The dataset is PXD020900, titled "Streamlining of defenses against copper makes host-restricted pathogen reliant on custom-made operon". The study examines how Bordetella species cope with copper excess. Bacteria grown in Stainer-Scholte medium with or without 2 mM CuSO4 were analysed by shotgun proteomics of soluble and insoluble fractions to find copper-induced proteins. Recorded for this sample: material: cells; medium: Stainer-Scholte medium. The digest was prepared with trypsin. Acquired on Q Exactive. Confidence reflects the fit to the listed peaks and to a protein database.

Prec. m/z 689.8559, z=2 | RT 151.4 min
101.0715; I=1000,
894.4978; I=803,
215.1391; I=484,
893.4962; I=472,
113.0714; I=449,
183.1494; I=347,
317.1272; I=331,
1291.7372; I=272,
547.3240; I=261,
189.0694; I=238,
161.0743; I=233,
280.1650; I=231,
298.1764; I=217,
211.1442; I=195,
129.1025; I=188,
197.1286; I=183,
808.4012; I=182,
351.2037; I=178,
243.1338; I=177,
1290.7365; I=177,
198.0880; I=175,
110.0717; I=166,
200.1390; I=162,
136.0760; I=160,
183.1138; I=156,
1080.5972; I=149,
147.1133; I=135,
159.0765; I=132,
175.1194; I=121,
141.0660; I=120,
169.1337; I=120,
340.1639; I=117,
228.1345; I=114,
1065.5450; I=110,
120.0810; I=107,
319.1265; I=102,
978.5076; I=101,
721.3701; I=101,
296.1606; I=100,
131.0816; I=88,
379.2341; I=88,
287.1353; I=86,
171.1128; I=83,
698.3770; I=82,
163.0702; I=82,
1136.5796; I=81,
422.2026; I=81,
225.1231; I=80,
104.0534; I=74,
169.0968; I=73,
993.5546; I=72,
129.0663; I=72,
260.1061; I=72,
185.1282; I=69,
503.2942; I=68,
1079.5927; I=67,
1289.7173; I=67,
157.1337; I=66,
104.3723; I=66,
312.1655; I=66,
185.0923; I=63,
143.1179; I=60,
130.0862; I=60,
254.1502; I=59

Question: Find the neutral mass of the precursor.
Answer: Subtract 1.00728 from the m/z and multiply the result by 2: 1377.697 Da.

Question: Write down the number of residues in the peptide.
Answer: The peptide has 13 residues.

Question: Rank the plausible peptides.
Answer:
- ELASGLSC[Propionamide]PVGFK (0.90)

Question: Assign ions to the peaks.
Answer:
- Imm-F, 120.0810
- y1-H2O, 129.1025
- y1-NH3, 130.0862
- y1, 147.1133
- a2, 215.1391
- b2-H2O, 225.1231
- b2, 243.1338
- b3-H2O, 296.1606
- y3, 351.2037
- y5, 547.3240
- y6, 721.3701
- y7, 808.4012
- y9, 978.5076
- y10, 1065.5450
- y11, 1136.5796

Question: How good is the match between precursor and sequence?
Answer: The expected m/z is 689.8554, making the error +0.7 ppm.

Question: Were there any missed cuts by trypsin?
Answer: None.

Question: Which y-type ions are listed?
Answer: y1, y3, y5, y6, y7, y9, y10 and y11.